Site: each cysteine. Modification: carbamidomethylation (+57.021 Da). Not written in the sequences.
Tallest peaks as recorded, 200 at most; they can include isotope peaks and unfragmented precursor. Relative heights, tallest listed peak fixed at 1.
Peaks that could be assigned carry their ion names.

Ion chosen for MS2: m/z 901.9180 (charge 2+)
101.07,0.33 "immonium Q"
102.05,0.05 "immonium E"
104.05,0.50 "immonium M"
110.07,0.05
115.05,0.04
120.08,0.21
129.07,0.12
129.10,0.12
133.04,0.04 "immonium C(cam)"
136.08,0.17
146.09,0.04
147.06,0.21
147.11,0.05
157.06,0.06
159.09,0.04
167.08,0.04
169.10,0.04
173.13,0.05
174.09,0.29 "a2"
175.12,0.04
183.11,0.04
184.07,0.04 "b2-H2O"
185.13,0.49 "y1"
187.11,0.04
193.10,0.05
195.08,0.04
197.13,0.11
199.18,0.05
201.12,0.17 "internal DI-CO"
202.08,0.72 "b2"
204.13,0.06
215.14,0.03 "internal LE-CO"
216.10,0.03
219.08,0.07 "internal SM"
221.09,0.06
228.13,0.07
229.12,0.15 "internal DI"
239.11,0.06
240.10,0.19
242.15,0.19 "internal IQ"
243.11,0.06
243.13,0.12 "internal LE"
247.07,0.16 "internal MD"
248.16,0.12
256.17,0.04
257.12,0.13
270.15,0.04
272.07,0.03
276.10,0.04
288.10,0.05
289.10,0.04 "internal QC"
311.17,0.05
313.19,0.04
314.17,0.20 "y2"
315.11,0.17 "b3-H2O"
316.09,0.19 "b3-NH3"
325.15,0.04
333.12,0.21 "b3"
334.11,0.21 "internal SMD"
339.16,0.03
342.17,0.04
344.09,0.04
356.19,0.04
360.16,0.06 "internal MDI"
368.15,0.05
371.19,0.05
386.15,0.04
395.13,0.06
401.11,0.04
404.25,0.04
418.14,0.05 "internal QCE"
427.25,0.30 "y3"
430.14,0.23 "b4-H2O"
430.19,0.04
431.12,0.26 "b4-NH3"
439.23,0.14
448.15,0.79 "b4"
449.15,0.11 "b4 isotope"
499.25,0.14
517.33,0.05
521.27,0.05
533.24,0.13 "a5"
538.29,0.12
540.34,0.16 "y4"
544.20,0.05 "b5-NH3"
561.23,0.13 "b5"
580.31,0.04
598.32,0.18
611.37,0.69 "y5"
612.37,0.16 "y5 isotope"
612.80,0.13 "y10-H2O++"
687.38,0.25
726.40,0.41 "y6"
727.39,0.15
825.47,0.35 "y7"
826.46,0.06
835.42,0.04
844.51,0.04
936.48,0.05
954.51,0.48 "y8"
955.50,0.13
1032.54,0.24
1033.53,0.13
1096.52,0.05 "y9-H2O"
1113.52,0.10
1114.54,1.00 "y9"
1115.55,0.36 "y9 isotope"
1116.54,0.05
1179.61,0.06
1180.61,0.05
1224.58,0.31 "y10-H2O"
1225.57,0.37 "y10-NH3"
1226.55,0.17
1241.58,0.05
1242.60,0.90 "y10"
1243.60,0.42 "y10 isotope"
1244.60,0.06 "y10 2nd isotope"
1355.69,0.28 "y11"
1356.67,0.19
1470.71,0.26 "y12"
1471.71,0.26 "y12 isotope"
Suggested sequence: NSMDIQCEVDALLER[Label:13C(6)15N(4)] (very strong)
Mods: a heavy SILAC label on R15 | Chemical formula: C66[13C]6H121N17[15N]4O28S2 | Residues the ladder does not order: N1-S2

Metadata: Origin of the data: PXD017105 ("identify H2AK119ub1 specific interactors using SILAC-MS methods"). The biological source of the sample is Homo sapiens. The study seeks nuclear proteins that bind specifically to nucleosomes carrying H2A lysine 119 monoubiquitination. Immobilised unmodified H2A or H2AK119ub1 mononucleosomes were incubated with SILAC light or heavy 293T nuclear extracts, and the pull-downs were combined and analysed in forward and label-swapped reverse experiments, each in duplicate. The sample: strain: HEK293T; material: nuclear extract pull-down; extract: mononucleosome pull-down, in-gel digest; bait: H2AK119ub1 mononucleosome and unmodified H2A mononucleosome mixed. Proteins were digested with trypsin. Instrument: Q Exactive (fragmentation by HCD).